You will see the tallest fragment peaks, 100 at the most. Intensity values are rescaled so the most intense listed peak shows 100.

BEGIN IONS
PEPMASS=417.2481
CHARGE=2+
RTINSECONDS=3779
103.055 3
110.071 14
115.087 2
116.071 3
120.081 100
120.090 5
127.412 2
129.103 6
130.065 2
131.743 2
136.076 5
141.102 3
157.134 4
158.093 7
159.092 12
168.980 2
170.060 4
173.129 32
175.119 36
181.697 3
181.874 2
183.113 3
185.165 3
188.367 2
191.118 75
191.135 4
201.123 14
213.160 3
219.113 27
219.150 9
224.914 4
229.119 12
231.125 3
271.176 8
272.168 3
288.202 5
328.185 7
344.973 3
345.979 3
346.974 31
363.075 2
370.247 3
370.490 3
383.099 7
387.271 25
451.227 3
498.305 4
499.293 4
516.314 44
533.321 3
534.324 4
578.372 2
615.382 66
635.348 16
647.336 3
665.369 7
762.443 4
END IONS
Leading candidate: AFVEVLR (99%)
Molecular formula: C39H64N10O10; Monoisotopic mass: 832.4807 Da; Mass error: +1.1 ppm; Cleavages seen: 6 of 6; Organism: Chlamydomonas reinhardtii
Peak identities: {"y1": 175.119, "y2": 288.202, "y3": 387.271, "y4": 516.314, "y5": 615.382, "y6": 762.443, "b2": 219.113, "y1-NH3": 158.093, "y2-NH3": 271.176, "y3-NH3": 370.247, "y4-H2O": 498.305, "a2": 191.118, "int(VL-CO)": 185.165, "int(VE-CO)": 201.123, "int(VL)": 213.160, "int(VE)": 229.119, "int(VEV)": 328.185, "Imm-F": 120.081}

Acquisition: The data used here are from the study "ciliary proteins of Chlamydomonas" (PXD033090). The biological material was derived from Chlamydomonas reinhardtii. The sample: strain: 21gr (CC-1690, mt+); genotype: wild type; material: cilia. Protease used: trypsin. The fragmentation method was HCD, and the measurements were made on Q Exactive HF.